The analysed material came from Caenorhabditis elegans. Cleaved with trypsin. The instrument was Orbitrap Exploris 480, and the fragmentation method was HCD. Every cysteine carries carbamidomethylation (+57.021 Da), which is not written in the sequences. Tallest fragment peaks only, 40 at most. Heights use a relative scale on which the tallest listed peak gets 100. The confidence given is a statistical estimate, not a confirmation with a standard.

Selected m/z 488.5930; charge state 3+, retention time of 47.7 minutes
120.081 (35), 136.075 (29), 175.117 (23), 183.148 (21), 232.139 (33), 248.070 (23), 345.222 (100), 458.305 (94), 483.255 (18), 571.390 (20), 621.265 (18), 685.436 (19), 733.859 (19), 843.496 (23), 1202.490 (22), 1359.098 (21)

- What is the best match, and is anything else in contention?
  SCYPITGNLLIGR
Confidence: high

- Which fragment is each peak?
  136.08: imm(Y), 175.12: y1, 232.14: y2, 248.07: b2, 345.22: y3, 458.31: y4, 483.26: internal PITGN, 571.39: y5, 621.27: b5, 685.44: y6, 843.50: y8